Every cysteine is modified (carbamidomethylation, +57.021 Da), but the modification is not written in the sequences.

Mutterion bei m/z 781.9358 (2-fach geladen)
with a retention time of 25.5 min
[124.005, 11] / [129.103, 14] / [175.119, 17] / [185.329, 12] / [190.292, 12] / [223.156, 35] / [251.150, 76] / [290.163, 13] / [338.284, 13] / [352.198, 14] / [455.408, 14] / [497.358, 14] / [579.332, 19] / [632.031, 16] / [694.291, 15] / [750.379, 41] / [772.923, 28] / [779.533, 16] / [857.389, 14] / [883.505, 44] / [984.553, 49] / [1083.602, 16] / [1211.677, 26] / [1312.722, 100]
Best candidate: HLTQVTPAGQEIIR
Estimated probability: 90%
Modified residues: none | Elemental formula: C68H115N21O21 | Monoisotopic mass: 1561.8576 Da | Error: -0.4 ppm | Matched intensity: 67% | Backbone bonds with an ion: 6 of 13
Fragment annotation: 175.119 is y1, 223.156 is a2, 251.150 is b2, 352.198 is b3, 579.332 is b5, 772.923 is precursor-H2O 2+, 883.505 is y8, 984.553 is y9, 1083.602 is y10, 1211.677 is y11, 1312.722 is y12

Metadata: Protease for the digest: trypsin. Tandem mass spectra were obtained on LTQ Orbitrap Elite by means of HCD fragmentation.